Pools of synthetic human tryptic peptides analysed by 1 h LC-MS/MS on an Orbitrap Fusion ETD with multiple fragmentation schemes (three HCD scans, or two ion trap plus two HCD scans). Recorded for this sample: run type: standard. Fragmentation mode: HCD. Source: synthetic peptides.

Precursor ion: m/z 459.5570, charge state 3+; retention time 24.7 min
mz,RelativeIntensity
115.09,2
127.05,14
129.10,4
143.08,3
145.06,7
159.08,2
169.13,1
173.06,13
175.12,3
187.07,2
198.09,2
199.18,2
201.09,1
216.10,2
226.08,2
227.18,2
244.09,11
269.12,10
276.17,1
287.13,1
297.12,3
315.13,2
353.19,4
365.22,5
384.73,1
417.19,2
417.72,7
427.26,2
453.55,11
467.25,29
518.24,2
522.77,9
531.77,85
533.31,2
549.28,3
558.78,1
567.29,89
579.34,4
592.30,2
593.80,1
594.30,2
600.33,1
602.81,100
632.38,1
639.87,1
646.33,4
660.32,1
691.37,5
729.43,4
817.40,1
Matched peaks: 115.09 -> int(AA-CO); 143.08 -> int(AA); 145.06 -> a_2; 159.08 -> int(DA-CO); 173.06 -> b_2; 175.12 -> y_1; 187.07 -> int(DA); 201.09 -> int(AE); 216.10 -> a_3; 226.08 -> b_3-H2O; 244.09 -> b_3; 276.17 -> y_2; 287.13 -> a_4; 297.12 -> b_4-H2O; 315.13 -> b_4; 353.19 -> y_5^2; 417.72 -> y_6^2; 453.55 -> prec-H2O^3; 467.25 -> y_7^2; 522.77 -> y_8-H2O^2; 531.77 -> y_8^2; 549.28 -> y_4; 558.78 -> y_9-NH3^2; 567.29 -> y_9^2; 593.80 -> y_10-H2O^2; 594.30 -> y_10-H2O^2 13C; 602.81 -> y_10^2; 660.32 -> y_11^2; 817.40 -> y_6-NH3
Peptide: GDAAEVERC(+57.02)LTR
Match probability: 0.99
Next best: nothing close
PTMs: carbamidomethylation on C9
Chemical formula: C54H93N19O21S
Calculated monoisotopic mass: 1375.6514 Da
Precursor error: -1.6 ppm
Matched intensity: 85%
Measured neutral mass: 1375.649 Da